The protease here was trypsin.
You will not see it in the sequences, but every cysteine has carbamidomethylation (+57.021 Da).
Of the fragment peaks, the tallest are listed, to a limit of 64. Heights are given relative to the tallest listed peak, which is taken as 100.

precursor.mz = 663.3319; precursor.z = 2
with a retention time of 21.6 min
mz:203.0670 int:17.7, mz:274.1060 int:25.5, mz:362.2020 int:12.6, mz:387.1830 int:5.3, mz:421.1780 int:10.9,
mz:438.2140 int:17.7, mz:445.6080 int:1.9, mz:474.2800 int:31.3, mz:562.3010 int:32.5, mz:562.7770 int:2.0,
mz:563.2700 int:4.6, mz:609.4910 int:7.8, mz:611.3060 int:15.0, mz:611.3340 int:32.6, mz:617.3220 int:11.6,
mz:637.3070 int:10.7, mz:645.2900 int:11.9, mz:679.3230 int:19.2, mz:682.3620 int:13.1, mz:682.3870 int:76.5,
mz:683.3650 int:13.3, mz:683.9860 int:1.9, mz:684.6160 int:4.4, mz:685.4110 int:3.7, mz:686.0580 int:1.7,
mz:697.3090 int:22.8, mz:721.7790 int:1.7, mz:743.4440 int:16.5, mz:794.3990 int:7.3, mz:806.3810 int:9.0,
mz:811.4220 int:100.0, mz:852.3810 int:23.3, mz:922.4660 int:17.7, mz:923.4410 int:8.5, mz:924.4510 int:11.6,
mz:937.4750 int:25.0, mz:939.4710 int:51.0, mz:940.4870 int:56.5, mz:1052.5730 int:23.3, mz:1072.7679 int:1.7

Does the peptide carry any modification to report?
No, none to report.

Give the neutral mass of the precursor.
1324.649 Da, from (m/z − 1.00728) × 2.

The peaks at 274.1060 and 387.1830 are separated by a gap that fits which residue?
Delta = 113.0770; match: leucine or isoleucine (L/I) (residue mass 113.0841).

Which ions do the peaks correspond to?
811.42 [y6], 682.39 [y5], 939.47 [y7], 611.33 [y4], 562.30 [y9^2], 474.28 [y3], 274.11 [b3], 852.38 [b8], 1052.57 [y8], 697.31 [b7-18], 203.07 [b2], 922.47 [y7-17], 794.40 [y6-17], 387.18 [b4]

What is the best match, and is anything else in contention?
DSAIQEAHLWR - near certain

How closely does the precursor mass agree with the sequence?
The error is -2.4 ppm, given a calculated m/z of 663.3335.

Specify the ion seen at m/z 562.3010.
Ion: y9^2. m/z: 562.3010. Corresponds to the last 9 residues (AIQEAHLWR), charge 2+.